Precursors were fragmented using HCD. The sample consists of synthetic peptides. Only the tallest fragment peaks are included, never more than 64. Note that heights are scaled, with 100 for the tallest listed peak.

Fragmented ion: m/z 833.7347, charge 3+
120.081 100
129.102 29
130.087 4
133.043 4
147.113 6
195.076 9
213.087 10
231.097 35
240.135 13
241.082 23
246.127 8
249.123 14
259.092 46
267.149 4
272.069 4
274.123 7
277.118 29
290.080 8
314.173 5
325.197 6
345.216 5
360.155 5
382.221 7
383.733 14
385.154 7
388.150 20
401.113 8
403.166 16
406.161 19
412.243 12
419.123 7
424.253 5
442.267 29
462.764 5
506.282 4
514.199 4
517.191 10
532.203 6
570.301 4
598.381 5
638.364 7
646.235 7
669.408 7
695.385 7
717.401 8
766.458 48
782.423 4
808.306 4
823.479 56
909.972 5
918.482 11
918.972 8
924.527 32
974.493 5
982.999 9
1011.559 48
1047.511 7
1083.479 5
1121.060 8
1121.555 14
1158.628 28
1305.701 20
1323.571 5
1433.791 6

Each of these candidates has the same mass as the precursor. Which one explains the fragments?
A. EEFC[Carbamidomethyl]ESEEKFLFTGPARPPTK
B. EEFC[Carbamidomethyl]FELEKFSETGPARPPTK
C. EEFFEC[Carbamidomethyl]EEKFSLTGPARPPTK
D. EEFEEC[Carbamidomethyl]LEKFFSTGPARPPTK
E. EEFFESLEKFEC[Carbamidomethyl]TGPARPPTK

D fits best.

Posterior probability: 99%
Peak labels: Imm-F at 120.081; y8 at 823.479; y10 at 1011.559; y7 at 766.458; b2 at 259.092; a2 at 231.097; y9 at 924.527; y1-H2O at 129.102; int. EF at 277.118; y4 at 442.267; y11 at 1158.628; b2-H2O at 241.082; b3-H2O at 388.150; y12 at 1305.701; b3 at 406.161; int. EC[Carbamidomethyl]L at 403.166; y7^2+ at 383.733; int. EF-CO at 249.123; y19^2+ 13C at 1121.555; y8^2+ at 412.243; y16^2+ at 918.482; b4-H2O at 517.191; y17^2+ at 982.999; int. C[Carbamidomethyl]L-CO at 246.127; int. EEC[Carbamidomethyl]-H2O at 401.113; y13^2+ at 717.401; int. EC[Carbamidomethyl] at 290.080; y19^2+ at 1121.060; y6 at 669.408; y18^2+ at 1047.511; int. EEC[Carbamidomethyl] at 419.123; int. GPAR at 382.221; b5-H2O at 646.235; int. EC[Carbamidomethyl]L-H2O at 385.154; int. C[Carbamidomethyl]L at 274.123; y13 at 1433.791; y1 at 147.113; int. PAR at 325.197; y17-NH3^2+ at 974.493; y3 at 345.216; y16-NH3^2+ at 909.972; y4-H2O at 424.253; y9^2+ at 462.764; int. EC[Carbamidomethyl]-H2O at 272.069; Imm-C(cam) at 133.043; y1-NH3 at 130.087; y10^2+ at 506.282